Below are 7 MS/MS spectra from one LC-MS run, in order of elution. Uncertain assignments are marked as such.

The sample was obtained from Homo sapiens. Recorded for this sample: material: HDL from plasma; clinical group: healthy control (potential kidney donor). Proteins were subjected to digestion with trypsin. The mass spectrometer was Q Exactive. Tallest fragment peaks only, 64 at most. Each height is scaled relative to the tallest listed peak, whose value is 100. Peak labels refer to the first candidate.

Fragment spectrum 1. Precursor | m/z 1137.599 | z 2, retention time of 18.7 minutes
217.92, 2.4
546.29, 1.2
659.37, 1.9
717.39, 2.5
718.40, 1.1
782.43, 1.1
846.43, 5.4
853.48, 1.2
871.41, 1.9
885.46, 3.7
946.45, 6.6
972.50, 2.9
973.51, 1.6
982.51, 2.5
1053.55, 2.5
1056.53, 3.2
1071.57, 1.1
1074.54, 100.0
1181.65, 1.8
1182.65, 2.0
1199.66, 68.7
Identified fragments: no ion series assigned
Possible sequences: unidentified
Measured neutral mass: 2273.183 Da

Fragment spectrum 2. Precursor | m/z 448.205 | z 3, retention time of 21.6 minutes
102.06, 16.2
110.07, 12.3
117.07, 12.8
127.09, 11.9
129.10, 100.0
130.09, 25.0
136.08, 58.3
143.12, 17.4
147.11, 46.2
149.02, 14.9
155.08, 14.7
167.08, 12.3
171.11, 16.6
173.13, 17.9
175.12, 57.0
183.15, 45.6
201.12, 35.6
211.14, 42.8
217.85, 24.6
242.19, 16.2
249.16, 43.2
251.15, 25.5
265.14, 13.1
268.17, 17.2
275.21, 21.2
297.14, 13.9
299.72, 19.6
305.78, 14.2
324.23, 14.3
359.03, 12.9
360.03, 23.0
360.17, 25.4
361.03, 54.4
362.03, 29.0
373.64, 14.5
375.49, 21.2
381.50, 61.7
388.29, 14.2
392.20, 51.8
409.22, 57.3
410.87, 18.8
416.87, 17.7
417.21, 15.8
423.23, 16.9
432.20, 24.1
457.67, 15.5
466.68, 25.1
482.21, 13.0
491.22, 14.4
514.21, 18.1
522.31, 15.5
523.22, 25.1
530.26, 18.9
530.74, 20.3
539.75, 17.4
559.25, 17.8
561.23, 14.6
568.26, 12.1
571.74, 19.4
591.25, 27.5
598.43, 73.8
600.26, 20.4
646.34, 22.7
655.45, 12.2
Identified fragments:
y1 +R	175.12
y4++ +M[Oxidation]RD	297.14
y5++ +E[Cation:Al]	373.64
y7++ +GE	466.68
y8++ +L	523.22
y9++ +P	571.74
y9+++	381.50
b2 +LS	201.12
y4-CH4SO++	265.14
y7-H2O++	457.67
y8-CH4SO++	491.22
y8-H2O++	514.21
y9-CH4SO++	539.75
a2	173.13
Imm-E	102.06
Possible sequences: {"LSPLGEEM[Oxidation]RDR plus an aluminium ion in place of three protons (+23.958 Da), site not determined": 0.40, "other": 0.60}
Measured neutral mass: 1341.593 Da

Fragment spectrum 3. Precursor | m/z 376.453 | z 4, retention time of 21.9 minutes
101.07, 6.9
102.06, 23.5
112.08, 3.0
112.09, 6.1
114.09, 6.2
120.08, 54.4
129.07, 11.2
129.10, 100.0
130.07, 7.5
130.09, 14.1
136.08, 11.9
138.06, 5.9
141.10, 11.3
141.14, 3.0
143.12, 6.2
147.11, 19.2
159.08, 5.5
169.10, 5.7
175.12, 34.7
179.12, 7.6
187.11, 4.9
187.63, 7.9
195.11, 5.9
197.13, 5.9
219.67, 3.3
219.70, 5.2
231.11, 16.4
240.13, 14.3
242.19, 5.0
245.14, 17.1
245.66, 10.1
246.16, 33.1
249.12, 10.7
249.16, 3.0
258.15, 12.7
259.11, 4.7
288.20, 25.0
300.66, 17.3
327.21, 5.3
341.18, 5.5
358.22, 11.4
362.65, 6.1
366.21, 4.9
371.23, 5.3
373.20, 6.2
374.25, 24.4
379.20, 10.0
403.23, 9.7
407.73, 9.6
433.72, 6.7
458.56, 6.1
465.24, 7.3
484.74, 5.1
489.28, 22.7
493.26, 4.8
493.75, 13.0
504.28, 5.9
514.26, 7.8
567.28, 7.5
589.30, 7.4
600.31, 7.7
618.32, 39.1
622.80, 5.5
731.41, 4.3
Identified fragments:
y1 +R	175.12
y2 +A	246.16
y3 +K	374.25
y3++	187.63
y4 +D	489.28
y4++	245.14
y5 +E	618.32
y6 +L	731.41
y6++	366.21
y7++ +T[Dehydrated]	407.73
y9++ +GN	493.26
b2 +LK	242.19
b3 +E	371.23
y3-NH3++	179.12
y5-H2O	600.31
y5-H2O++	300.66
y9-NH3++	484.74
y11-NH3++	622.80
Imm-E	102.06
Imm-R-NH3	112.09
Imm-F	120.08
Possible sequences: {"LKEFGNT[Dehydrated]LEDKAR": 0.90}
Elemental formula: C66H107N19O21 | Protein: Apolipoprotein C-I (APOC1, P02654) | Measured neutral mass: 1501.783 Da

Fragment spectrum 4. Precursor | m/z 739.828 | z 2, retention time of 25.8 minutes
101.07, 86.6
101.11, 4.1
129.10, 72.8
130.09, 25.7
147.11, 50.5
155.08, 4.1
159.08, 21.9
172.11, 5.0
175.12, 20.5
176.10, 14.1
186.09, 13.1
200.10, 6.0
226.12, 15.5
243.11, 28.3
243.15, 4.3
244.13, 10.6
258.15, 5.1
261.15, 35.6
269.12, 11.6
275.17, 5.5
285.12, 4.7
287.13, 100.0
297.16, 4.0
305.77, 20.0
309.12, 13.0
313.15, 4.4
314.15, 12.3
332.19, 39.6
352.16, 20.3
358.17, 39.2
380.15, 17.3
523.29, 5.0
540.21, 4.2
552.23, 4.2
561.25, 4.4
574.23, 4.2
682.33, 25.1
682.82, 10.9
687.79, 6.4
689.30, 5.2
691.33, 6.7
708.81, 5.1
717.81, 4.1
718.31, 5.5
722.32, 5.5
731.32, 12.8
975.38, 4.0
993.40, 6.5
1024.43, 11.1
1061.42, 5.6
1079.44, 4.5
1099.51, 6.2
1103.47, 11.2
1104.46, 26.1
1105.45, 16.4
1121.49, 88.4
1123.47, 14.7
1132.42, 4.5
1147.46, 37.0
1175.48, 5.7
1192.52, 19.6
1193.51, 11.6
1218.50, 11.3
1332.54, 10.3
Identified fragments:
y1 +K	147.11
y2 +N	261.15
y3 +A	332.19
y9	1024.43
y10 +P	1121.49
y10++	561.25
y11 +A	1192.52
y13++ +GQ	689.30
b2 +TG	159.08
b3 +Q	287.13
b4 +A	358.17
b11	1147.46
b12 +A	1218.50
b13 +N	1332.54
y1-H2O	129.10
y1-NH3	130.09
y2-H2O	243.15
y2-NH3	244.13
y10-H2O	1103.47
y10-NH3	1104.46
y11-NH3	1175.48
b3-H2O	269.12
precursor-NH3++	731.32
internal PG	155.08
internal QA-CO	172.11
internal GQ	186.09
internal QA	200.10
internal APG	226.12
internal QAP	297.16
Imm-Q	101.07
Imm-K	101.11
Possible sequences: {"TGQAPGFSYTDANK, carrying a sodium ion in place of a proton (+21.982 Da) at an undetermined site": 0.90}
Protein: Cytochrome c (CYCS, P62894) | Measured neutral mass: 1477.641 Da

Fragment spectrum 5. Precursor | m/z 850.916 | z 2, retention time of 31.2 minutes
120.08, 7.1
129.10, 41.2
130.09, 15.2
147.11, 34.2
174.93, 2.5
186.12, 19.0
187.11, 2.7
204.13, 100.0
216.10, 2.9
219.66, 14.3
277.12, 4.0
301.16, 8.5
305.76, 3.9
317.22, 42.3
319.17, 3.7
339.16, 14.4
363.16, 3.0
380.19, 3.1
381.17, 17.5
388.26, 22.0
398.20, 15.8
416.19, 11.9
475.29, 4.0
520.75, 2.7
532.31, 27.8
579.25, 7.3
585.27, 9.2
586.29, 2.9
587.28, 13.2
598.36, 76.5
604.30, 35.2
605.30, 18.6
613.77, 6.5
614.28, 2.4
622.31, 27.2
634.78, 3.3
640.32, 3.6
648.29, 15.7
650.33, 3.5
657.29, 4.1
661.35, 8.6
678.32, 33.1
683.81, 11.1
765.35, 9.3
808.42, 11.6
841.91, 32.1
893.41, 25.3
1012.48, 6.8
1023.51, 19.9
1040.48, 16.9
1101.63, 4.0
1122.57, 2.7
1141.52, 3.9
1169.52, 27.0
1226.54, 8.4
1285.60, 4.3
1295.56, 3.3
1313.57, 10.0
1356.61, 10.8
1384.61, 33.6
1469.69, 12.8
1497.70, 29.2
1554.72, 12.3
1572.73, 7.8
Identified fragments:
y1 +K	147.11
y2 +G	204.13
y3 +L	317.22
y4 +A	388.26
y5 +S	475.29
y6 +G	532.31
y7 +E	661.35
y8 +F	808.42
y10 +SQ	1023.51
y11 +V	1122.57
b3 +SGR	301.16
b4 +D	416.19
b5 +Y	579.25
b6 +V	678.32
b7 +S	765.35
b8 +Q	893.41
b9 +F	1040.48
b9++	520.75
b10 +E	1169.52
b10++	585.27
b11 +G	1226.54
b11++	613.77
b12 +S	1313.57
b12++	657.29
b13 +A	1384.61
b14 +L	1497.70
b15 +G	1554.72
y1-H2O	129.10
y1-NH3	130.09
y2-H2O	186.12
y2-NH3	187.11
b12-H2O	1295.56
b12-H2O++	648.29
b13-H2O++	683.81
a6	650.33
a9	1012.48
a10	1141.52
a13	1356.61
precursor-H2O++	841.91
internal SQ	216.10
internal FE	277.12
internal SQF	363.16
Imm-F	120.08
Possible sequences: {"SGRDYVSQFEGSALGK": 0.99}
Elemental formula: C73H113N21O26 | Protein: Apolipoprotein A-I (APOA1, P02647) | Measured neutral mass: 1699.817 Da

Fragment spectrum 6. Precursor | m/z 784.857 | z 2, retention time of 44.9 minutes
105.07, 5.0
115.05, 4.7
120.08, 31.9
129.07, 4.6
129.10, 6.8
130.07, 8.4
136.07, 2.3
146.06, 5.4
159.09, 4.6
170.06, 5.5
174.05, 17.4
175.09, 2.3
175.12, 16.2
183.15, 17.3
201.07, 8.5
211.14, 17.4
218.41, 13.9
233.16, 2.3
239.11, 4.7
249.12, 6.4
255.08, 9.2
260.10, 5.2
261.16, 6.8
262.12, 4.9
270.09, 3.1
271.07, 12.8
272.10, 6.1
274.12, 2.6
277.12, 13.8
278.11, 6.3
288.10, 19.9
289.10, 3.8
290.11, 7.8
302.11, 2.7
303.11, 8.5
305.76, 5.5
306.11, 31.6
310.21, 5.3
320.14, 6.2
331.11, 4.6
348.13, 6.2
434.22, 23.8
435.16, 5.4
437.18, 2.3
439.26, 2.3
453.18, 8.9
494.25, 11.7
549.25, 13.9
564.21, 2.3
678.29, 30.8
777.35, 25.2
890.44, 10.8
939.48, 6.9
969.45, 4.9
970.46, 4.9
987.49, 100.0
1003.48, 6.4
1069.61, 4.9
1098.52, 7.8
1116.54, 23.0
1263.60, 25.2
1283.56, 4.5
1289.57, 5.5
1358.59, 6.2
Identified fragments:
y1 +R	175.12
y3 +MQ	434.22
y4 +D	549.25
y5 +E	678.29
y6 +V	777.35
y7 +L	890.44
y8 +P	987.49
y8++	494.25
y9 +E	1116.54
y10 +F	1263.60
b2 +SW[Dioxidation]	306.11
b3 +F	453.18
y8-NH3	970.46
y9-H2O	1098.52
b2-H2O	288.10
b3-H2O	435.16
b4-H2O	564.21
a2	278.11
internal PL-CO	183.15
internal PL	211.14
internal FE-CO	249.12
internal FE	277.12
internal PLV	310.21
internal EPLV	439.26
Imm-F	120.08
Imm-W	159.09
Possible sequences: {"SW[Dioxidation]FEPLVEDMQR": 0.90}
Elemental formula: C69H101N17O23S | Protein: Apolipoprotein E (APOE, P02649) | Measured neutral mass: 1567.699 Da

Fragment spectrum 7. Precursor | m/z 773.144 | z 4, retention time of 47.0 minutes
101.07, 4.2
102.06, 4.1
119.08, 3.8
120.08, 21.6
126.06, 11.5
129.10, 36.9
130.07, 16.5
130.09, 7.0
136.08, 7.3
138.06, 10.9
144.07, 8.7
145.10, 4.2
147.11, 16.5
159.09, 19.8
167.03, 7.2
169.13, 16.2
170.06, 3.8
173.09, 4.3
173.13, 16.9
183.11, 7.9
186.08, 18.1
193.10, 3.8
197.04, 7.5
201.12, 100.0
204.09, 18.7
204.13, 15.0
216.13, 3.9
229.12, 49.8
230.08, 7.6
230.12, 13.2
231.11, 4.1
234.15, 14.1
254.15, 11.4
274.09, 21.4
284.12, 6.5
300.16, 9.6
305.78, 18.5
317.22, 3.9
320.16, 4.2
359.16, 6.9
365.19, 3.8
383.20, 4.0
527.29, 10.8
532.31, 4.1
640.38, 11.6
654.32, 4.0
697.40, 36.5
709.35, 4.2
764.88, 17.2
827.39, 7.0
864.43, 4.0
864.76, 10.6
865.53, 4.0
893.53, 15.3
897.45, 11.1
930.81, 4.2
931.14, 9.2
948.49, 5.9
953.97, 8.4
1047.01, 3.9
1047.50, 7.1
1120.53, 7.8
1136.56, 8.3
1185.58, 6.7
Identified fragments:
y1 +K	147.11
y2 +G	204.13
y3 +L	317.22
y6 +GSA	532.31
y25+++	930.81
b2 +DL	229.12
b3 +A	300.16
y1-H2O	129.10
y1-NH3	130.09
b4-H2O	383.20
a2	201.12
Imm-Q	101.07
Imm-E	102.06
Imm-F	120.08
Imm-Y	136.08
y25+++ isotope	931.14
Possible sequences: {"DLATVYVDVLK[Carbamidomethyl]DSGRDYVSQFEGSALGK": 0.10, "DLATVYVDVLKDSGRDYVSQFE[Carbamidomethyl]GSALGK": 0.05, "DLATVYVDVLKD[Carbamidomethyl]SGRDYVSQFEGSALGK": 0.05, "DLATVYVDVLKDSGRD[Carbamidomethyl]YVSQFEGSALGK": 0.05, "other": 0.75}
These differ only in where the modification sits.
Measured neutral mass: 3088.547 Da